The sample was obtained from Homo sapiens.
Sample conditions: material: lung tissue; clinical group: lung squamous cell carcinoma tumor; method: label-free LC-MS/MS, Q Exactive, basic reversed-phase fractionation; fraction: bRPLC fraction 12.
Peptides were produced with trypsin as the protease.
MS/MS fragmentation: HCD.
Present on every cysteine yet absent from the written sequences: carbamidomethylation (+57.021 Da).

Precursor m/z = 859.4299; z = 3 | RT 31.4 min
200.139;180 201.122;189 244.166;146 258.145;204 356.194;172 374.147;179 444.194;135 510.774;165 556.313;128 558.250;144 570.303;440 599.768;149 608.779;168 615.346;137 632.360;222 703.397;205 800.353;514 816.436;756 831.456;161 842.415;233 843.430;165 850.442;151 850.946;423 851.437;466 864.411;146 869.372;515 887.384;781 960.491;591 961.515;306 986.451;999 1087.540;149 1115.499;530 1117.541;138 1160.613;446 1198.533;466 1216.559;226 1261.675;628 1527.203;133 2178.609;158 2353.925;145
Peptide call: (carb)-ERLQDDSVETVTSIEQAKVEEK
Posterior probability: 99%
Modified residues: carbamylation on the N-terminus | Chemical formula: C106H178N30O44 | Mass error: +2.5 ppm | Share of listed intensity explained: 59% | Bond coverage: 11 of 21 | Protein match: Protein farnesyltransferase subunit beta (FNTB, P49356) | Species: Homo sapiens | Neutral mass: 2575.268 Da | Order taken from the database: E1-Q4, V11-T12, S13-I14, K18-K22
Fragment ions: 200.139: internal-AK; 201.122: internal-TV; 258.145: y2-H2O; 444.194: b7 2+; 558.250: b9 2+; 570.303: b4; 599.768: b10-H2O 2+; 608.779: b10 2+; 632.360: y5; 703.397: y6; 800.353: b6; 831.456: y7; 864.411: b15-H2O 2+; 869.372: b7-H2O; 887.384: b7; 960.491: y8; 986.451: b8; 1115.499: b9; 1160.613: y10; 1198.533: b10-H2O